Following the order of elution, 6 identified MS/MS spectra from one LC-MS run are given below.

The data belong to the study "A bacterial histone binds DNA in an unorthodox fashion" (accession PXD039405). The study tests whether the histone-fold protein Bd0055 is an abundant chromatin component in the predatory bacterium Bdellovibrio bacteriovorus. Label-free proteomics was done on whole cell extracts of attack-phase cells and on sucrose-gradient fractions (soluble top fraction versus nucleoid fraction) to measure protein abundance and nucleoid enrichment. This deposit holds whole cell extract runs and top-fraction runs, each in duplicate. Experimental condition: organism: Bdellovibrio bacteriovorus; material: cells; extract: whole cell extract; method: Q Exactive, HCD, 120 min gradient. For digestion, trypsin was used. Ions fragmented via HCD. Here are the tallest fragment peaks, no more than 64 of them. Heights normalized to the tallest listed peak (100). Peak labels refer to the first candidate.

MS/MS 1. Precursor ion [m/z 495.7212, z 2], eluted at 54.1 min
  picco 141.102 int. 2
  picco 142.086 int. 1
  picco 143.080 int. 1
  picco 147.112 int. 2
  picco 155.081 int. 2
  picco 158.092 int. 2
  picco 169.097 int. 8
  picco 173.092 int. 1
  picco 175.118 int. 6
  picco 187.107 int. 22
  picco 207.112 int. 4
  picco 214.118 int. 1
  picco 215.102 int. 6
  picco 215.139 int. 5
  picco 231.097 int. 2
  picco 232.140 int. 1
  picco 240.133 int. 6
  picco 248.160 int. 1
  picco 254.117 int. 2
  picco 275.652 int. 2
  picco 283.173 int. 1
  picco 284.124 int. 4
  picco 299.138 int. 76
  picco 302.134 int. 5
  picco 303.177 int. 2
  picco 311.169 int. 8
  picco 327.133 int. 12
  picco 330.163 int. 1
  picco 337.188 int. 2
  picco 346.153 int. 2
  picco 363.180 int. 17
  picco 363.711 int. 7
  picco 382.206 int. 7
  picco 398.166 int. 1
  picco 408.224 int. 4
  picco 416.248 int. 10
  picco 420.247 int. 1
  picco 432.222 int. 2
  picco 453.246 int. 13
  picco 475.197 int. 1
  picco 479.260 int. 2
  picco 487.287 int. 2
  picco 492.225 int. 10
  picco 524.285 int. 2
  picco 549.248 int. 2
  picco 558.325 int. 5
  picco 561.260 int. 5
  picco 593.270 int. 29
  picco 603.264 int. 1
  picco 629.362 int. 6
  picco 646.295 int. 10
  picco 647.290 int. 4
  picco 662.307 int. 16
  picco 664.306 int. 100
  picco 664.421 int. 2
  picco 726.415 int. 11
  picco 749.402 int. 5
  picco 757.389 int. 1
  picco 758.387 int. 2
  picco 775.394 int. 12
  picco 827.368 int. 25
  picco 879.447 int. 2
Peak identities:
y1+	175.118
y2+	232.140
y3+	363.180
y4+	492.225
y5+	593.270
y6+	664.306
y7+	827.368
b2+	327.133
b3+	398.166
y1-NH3+	158.092
y3-NH3+	346.153
y4-NH3+	475.197
y6-H2O+	646.295
a2+	299.138
int AT-H2O	155.081
int AT	173.092
int TE	231.097
int ATE-H2O	284.124
int ATE	302.134
Best hit: YYATEMGR, 0.99
Explained intensity: 60%
Likely co-fragmented peptide: DVLTEEQR/2 at m/z 495.25, with b2+ 215.102, y2+ 303.177, y3+ 432.222, y4+ 561.260, y5+ 662.307, y6+ 775.394

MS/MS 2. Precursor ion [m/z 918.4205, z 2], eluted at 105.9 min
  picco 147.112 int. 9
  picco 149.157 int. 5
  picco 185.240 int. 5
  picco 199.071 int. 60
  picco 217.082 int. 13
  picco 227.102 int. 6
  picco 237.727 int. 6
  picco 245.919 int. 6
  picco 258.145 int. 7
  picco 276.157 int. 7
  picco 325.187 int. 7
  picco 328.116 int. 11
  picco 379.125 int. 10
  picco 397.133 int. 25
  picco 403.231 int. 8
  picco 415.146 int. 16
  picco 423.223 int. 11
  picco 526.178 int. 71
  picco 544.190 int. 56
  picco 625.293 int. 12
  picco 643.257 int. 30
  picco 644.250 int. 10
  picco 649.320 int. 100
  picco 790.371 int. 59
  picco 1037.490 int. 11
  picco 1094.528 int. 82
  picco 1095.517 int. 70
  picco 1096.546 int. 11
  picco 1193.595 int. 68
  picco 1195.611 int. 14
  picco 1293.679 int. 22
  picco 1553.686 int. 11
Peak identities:
y1+	147.112
y2+	276.157
y3+	423.223
y5+	649.320
y8+	1037.490
y9+	1094.528
y10+	1193.595
b3+	328.116
b4+	415.146
b5+	544.190
b6+	643.257
y2-H2O+	258.145
b4-H2O+	397.133
b5-H2O+	526.178
a2+	199.071
int DT	217.082
int PE	227.102
Best hit: [Gln->pyro-Glu]-QDTSEVVGEMKPEFEK, 0.99
Explained intensity: 70%

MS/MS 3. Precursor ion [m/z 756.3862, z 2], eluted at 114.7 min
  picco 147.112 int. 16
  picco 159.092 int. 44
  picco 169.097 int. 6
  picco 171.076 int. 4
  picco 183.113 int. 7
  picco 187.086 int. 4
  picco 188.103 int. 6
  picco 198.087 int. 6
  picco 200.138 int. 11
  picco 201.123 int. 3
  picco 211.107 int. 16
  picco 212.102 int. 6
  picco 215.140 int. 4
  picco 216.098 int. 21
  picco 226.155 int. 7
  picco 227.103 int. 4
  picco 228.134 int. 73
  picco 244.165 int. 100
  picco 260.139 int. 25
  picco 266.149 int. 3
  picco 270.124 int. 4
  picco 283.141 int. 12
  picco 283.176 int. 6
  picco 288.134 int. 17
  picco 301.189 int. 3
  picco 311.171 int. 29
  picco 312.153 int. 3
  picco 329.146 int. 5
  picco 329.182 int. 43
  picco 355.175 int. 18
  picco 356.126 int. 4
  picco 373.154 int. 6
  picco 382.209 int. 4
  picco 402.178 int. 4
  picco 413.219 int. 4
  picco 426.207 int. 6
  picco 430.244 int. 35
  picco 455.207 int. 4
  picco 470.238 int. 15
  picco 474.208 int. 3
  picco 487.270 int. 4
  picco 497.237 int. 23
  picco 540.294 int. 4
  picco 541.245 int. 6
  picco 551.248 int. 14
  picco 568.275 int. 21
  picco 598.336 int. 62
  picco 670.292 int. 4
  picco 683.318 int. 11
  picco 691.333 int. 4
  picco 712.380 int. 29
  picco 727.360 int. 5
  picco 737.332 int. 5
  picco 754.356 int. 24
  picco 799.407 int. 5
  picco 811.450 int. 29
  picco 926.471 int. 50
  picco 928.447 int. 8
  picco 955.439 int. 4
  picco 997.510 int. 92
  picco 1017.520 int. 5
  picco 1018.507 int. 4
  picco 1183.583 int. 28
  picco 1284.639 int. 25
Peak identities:
y1+	147.112
y2+	244.165
y3+	430.244
y5+	598.336
y6+	712.380
y7+	811.450
y8+	926.471
y9+	997.510
y10+	1183.583
y11+	1284.639
b2+	228.134
b3+	329.182
y2-H2O+	226.155
y3-NH3+	413.219
y12-NH3++	691.333
b2-NH3+	211.107
b3-H2O+	311.171
b3-NH3+	312.153
b6-H2O+	683.318
a2+	200.138
a3+	301.189
int PA	169.097
int NT-CO	188.103
int NT-H2O	198.087
int NP	212.102
int NT	216.098
int TW-CO	260.139
int TW-H2O	270.124
int NPA	283.141
int TW	288.134
int DVN	329.146
int PAW	355.175
int VNPA	382.209
int NTW	402.178
imm. W	159.092
Best hit: INTWADVNPAWPK, 0.99
Explained intensity: 80%

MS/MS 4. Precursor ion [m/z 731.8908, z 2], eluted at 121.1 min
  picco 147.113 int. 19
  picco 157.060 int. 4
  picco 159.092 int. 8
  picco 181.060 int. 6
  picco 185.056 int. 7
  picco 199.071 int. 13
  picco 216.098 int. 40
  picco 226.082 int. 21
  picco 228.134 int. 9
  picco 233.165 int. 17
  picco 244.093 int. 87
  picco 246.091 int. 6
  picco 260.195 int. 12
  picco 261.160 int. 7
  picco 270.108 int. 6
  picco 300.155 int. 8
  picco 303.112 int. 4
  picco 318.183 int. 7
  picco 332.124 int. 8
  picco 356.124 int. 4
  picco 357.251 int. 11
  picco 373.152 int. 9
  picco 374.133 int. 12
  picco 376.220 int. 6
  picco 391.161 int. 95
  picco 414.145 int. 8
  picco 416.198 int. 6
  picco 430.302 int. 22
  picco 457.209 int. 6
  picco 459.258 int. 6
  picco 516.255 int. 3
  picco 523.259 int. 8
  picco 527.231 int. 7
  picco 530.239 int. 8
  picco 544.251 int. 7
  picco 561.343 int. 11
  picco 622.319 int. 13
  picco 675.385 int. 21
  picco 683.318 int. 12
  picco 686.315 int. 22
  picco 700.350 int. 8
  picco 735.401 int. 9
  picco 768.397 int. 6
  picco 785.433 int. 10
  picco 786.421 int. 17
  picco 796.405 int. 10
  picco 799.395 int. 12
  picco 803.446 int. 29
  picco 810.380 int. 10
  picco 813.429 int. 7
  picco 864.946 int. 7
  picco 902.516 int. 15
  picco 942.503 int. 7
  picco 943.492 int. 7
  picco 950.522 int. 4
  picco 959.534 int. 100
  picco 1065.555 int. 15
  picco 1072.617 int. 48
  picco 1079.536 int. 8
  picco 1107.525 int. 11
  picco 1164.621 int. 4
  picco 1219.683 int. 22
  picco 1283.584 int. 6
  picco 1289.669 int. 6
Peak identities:
y1+	147.113
y2+	260.195
y4+	430.302
y5+	561.343
y6+	675.385
y7+	803.446
y8+	902.516
y9+	959.534
y10+	1072.617
y11+	1219.683
b2+	244.093
b3+	391.161
y7-NH3+	786.421
y9-NH3+	942.503
b2-H2O+	226.082
b3-H2O+	373.152
b3-NH3+	374.133
a2+	216.098
int VQ	228.134
int FL-CO	233.165
int NM	246.091
int FL	261.160
int NMG	303.112
int FLG	318.183
int NMGL	416.198
Best hit: NEFLGVQNMGLIK, 0.99
Explained intensity: 67%

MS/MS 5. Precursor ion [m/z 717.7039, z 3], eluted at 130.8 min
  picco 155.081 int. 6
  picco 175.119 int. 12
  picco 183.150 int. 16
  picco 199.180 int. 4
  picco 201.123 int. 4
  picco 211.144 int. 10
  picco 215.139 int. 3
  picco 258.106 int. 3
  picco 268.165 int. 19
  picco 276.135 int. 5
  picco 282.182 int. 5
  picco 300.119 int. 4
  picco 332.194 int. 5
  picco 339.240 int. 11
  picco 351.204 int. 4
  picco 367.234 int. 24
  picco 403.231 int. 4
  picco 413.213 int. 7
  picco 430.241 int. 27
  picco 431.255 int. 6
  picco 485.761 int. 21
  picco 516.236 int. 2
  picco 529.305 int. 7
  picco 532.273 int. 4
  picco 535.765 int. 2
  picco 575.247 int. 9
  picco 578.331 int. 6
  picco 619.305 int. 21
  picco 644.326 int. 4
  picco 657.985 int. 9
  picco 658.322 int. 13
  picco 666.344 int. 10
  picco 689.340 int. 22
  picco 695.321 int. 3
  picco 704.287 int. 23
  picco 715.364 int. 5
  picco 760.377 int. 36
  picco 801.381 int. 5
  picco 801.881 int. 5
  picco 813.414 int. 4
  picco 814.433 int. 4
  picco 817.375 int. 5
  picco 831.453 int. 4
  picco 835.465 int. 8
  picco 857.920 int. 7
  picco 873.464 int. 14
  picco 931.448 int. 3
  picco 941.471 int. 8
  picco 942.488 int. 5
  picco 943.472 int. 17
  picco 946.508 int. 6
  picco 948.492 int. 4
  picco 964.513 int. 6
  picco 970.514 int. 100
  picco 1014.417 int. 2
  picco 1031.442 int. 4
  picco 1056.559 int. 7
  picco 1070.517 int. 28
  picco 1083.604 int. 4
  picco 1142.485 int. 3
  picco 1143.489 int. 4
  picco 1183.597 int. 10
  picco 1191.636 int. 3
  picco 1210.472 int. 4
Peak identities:
y3+	332.194
y5+	578.331
y8+	835.465
y9+	964.513
b6+	644.326
b7+	715.364
b9+	943.472
b10+	1056.559
y2-NH3+	201.123
y9-H2O+	946.508
Best hit: KSEGEIALDLMEGSLFVNAK, 0.90
Explained intensity: 11%

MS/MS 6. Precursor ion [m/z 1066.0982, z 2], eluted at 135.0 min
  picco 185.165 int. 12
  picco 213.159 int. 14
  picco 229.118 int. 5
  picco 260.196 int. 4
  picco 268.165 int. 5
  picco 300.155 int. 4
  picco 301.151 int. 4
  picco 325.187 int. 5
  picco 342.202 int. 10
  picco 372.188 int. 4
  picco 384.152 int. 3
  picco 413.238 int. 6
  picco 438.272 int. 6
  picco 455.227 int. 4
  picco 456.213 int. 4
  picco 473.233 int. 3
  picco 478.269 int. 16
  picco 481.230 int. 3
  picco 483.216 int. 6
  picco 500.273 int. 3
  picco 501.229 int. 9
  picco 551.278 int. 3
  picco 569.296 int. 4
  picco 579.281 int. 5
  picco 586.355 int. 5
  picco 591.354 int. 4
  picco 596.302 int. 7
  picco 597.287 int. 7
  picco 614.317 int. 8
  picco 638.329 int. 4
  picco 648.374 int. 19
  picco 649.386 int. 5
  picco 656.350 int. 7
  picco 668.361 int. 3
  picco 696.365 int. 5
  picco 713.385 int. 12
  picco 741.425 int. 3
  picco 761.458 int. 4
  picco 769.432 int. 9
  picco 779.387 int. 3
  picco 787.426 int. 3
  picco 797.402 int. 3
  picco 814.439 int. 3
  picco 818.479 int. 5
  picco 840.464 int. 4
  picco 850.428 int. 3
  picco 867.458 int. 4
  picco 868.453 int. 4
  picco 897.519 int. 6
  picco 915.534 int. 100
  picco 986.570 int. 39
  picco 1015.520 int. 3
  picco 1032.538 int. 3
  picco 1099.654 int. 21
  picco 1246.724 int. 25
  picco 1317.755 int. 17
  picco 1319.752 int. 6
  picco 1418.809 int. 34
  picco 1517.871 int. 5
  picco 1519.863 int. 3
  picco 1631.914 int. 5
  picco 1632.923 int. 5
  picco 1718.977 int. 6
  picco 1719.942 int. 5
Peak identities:
y2+	260.196
y4+	478.269
y5+	591.354
y6+	648.374
y7+	761.458
y8+	818.479
y9+	915.534
y10+	986.570
y11+	1099.654
y12+	1246.724
y13+	1317.755
y14+	1418.809
y15+	1517.871
y16+	1631.914
b2+	213.159
b3+	342.202
b4+	413.238
b5+	500.273
b6+	614.317
b7+	713.385
b8+	814.439
b10+	1032.538
y9-H2O+	897.519
b6-H2O+	596.302
b6-NH3+	597.287
b8-NH3+	797.402
b9-H2O+	867.458
a2+	185.165
int VE	229.118
int PGI	268.165
int VEA	300.155
int SNV	301.151
int PGIG	325.187
int ASNV	372.188
int PGIGI	438.272
y16+ M+1	1632.923
Best hit: LVEASNVTAFLAPGIGISMIK, 0.99
Explained intensity: 78%